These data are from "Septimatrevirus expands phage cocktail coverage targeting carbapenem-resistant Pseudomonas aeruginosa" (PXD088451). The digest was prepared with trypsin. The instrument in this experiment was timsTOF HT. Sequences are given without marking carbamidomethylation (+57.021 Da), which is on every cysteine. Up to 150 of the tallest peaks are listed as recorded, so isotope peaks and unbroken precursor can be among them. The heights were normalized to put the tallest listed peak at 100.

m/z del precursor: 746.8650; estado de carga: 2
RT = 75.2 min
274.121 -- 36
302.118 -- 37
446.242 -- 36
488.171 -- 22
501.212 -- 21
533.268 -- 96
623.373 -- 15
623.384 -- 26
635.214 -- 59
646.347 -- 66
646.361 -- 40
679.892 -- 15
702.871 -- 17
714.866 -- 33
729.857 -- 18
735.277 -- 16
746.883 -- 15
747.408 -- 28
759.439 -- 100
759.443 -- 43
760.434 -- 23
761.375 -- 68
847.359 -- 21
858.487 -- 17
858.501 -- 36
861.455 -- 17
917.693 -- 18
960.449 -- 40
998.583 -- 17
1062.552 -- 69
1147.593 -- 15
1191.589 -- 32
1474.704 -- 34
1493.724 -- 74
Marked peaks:
- 274.121: a2
- 302.118: b2
- 446.242: y4
- 488.171: b4
- 533.268: y5
- 635.214: b5
- 646.347: y6
- 759.439: y7
- 847.359: b7
- 858.501: y8
- 960.449: b8
- 1062.552: y10
- 1191.589: y11
Best candidate: DWEGM[+15.9949]VLLSSSPR
Estimated confidence: 99%
Precursor error: +8.5 ppm | Intensity explained: 53% | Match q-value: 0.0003 | Source protein: Uncharacterized protein (A0A6M4B741) | Residues: 189-201 | Measured neutral mass: 1491.715 Da | Order not shown by the fragments: D1-W2, S10-R13